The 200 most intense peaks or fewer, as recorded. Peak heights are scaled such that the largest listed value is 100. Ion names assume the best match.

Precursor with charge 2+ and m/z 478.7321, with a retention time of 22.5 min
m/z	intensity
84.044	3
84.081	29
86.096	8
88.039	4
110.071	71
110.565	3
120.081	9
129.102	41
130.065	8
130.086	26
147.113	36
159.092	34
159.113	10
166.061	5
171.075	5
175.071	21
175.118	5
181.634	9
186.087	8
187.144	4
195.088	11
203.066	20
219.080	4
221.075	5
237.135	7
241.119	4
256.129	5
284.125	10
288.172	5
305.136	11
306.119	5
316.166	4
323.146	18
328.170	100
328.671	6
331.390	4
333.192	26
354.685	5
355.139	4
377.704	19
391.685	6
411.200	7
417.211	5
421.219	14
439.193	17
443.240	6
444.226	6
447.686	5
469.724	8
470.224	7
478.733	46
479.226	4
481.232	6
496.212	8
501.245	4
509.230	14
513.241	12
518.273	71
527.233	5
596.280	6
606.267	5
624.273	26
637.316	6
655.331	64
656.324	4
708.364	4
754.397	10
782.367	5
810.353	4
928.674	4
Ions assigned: y1 147.113 | y2 333.192 | y4 518.273 | y5 655.331 | y5²⁺ 328.170 | y6 754.397 | y6²⁺ 377.704 | y7²⁺ 421.219 | b2 203.066 | b4 439.193 | b5 496.212 | b6 624.273 | b7 810.353 | y1-H2O 129.102 | y1-NH3 130.086 | y2-NH3 316.166 | y3-H2O 443.240 | y3-NH3 444.226 | y4-NH3 501.245 | b3-H2O 284.125 | b6-H2O 606.267 | a1 88.039 | a2 175.071 | a4 411.200 | a6 596.280 | p-H2O²⁺ 469.724 | p²⁺ 478.733 | int GQ 186.087 | int HG 195.088 | int VH 237.135 | int HGQ 323.146 | Imm-Q-NH3 84.044 | Imm-K-NH3 84.081 | Imm-H 110.071 | Imm-W 159.092 | y5²⁺ M+1 328.671 | p-H2O²⁺ M+1 470.224
Ranked matches:
1. DSVHGQWK: confident, 99%
Mods: none; Chemical formula: C42H61N13O13; Monoisotopic mass: 955.4512 Da; Intensity explained: 80%; Bonds covered: 7 of 7

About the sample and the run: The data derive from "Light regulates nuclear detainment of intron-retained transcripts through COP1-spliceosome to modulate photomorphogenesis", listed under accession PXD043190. Species sampled: Arabidopsis thaliana. Experimental condition: genotype: DCS3 overexpression (HA tag); treatment: immunoprecipitation bait DCS3 (HA tag). The protein sample was treated with trypsin for digestion. MS/MS on Orbitrap Fusion, fragmentation by HCD.